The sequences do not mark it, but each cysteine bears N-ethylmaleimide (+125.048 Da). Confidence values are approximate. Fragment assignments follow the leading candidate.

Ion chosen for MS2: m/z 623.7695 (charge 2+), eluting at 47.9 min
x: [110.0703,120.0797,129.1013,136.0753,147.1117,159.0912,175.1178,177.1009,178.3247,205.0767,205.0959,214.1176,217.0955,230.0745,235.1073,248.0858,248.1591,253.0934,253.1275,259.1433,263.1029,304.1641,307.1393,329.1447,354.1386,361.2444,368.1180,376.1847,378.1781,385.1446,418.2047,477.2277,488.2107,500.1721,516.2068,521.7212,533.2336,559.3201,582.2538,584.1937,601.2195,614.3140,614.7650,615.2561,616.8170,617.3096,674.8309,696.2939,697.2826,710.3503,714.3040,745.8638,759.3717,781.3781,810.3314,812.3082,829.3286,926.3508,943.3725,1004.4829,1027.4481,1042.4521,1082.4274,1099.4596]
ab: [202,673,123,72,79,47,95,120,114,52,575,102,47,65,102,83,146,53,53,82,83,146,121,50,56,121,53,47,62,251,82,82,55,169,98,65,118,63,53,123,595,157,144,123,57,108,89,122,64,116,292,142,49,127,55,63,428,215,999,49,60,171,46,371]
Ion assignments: y2 248.0858; y3 385.1446; y4 500.1721; y5 601.2195; y6 714.3040; y7 829.3286; y8 943.3725; y9 2+ 521.7212; y10 1099.4596; b2 205.0959; b3 304.1641; b4 418.2047; b5 533.2336; y2-H2O 230.0745; y3-NH3 368.1180; y5-NH3 584.1937; y6-H2O 696.2939; y6-NH3 697.2826; y7-NH3 812.3082; y8-NH3 926.3508; y10-NH3 1082.4274; b5-NH3 516.2068; a2 177.1009; prec-H2O 2+ 614.7650; prec-NH3 2+ 615.2561; internal VN 214.1176; internal DH 253.0934; internal VND 329.1447; internal TDH 354.1386; imm H 110.0703; imm F 120.0797
Leading candidate: FGVNDITDHND 99%
Formula: C52H75N15O21 | Explained intensity: 69% | Bond coverage: 9 of 10 | Termini: one end was not made by the enzyme | Order not shown by the fragments: N10-D11

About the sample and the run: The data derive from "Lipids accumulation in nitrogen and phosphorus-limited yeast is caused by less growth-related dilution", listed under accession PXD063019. Species in the dataset: Yarrowia lipolytica and Rhodotorula toruloides. Conditions of this sample: strain: IFO0880; material: cells; method: label-free data-dependent acquisition, Orbitrap Fusion Lumos. The enzyme used for digestion was trypsin. Fragmentation method: HCD.